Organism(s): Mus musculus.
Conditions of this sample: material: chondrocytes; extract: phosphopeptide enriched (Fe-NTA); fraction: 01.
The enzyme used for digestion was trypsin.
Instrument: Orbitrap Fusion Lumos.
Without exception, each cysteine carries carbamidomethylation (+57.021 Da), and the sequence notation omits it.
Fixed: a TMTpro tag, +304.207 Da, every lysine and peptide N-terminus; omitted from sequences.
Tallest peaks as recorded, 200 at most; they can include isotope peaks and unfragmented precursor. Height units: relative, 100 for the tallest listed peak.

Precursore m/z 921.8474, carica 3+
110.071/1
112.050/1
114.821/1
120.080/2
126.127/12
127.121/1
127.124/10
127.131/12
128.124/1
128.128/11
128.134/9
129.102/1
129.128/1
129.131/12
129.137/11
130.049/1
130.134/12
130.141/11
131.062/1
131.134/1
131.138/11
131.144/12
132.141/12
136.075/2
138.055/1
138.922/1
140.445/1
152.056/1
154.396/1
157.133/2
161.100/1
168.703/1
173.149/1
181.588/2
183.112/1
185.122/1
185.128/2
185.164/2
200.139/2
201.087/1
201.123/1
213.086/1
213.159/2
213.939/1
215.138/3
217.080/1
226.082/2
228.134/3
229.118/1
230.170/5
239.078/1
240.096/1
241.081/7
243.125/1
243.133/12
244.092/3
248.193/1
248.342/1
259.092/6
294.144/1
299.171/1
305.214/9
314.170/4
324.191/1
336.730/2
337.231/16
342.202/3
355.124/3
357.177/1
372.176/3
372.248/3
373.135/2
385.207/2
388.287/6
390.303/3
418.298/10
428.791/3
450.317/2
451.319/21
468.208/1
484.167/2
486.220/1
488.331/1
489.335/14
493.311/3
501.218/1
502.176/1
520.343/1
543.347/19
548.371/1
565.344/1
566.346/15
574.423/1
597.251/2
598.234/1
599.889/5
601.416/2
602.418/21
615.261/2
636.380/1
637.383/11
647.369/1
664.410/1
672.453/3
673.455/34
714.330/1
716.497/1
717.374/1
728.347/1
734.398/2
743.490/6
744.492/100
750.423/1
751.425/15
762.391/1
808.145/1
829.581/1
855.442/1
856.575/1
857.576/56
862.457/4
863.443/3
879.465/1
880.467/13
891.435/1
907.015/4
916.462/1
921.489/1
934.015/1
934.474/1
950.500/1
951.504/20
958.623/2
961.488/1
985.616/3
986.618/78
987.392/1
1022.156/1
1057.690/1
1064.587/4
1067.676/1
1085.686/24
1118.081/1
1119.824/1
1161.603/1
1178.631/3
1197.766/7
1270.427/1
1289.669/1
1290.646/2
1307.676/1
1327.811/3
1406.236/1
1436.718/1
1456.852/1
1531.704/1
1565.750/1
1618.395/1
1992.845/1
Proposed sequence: IAIAALEVLEEENLAENADK
ID confidence: 0.99
Mods: only the fixed ones
Chemical formula: C109[13C]14H205N25[15N]4O41
Precursor error: +0.2 ppm
Matched intensity: 83%
Bonds covered: 19 of 19
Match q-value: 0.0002
Protein match: Ornithine aminotransferase, mitochondrial (Oat, P29758)
Location: 332-351
Protein's organism: Mus musculus
Order not shown by the fragments: none
Labelled peaks:
744.492 b5+
986.618 b7+
857.576 b6+
673.455 b4+
1085.686 b8+
451.319 y1+
602.418 b3+
951.504 y6+
566.346 y2+
751.425 y4+
489.335 b2+
880.467 y5+
130.134 tag reporter
243.133 int LE
127.131 tag reporter
126.127 tag reporter
129.131 tag reporter
131.144 tag reporter
132.141 tag reporter
637.383 y3+
131.138 tag reporter
130.141 tag reporter
129.137 tag reporter
128.128 tag reporter
418.298 b1+
127.124 tag reporter
128.134 tag reporter
305.214 whole tag
241.081 int EE-H2O
259.092 int EE
314.170 int ALE
1064.587 y7+
862.457 y5-H2O+
355.124 int EEN-H2O
863.443 y5-NH3+
1327.811 b10+
215.138 int LE-CO
1178.631 y8+
342.202 int LEV
372.176 int LEE
228.134 int NL
244.092 int EN
390.303 a1+
734.398 y4-NH3+
213.159 int VL
185.128 int AI
226.082 int EN-H2O
385.207 int AALE
373.135 int EEN
200.139 int NL-CO
185.164 int VL-CO
958.623 a7+
157.133 int AI-CO
1290.646 y9-NH3+
1057.690 a8+
716.497 a5+
1307.676 y9+
1161.603 y8-NH3+
357.177 int ENL
934.474 y6-NH3+
1436.718 y10+
1565.750 y11+
1456.852 b11+
574.423 a3+
829.581 a6+
501.218 int LEEE
324.191 int LEV-H2O
1067.676 b8-H2O+
486.220 int EENL
299.171 int NLA
201.123 int EV-CO
127.121 tag reporter
129.128 tag reporter
502.176 int EEEN
229.118 int EV
1289.669 y9-H2O+
201.087 int AE
128.124 tag reporter
131.134 tag reporter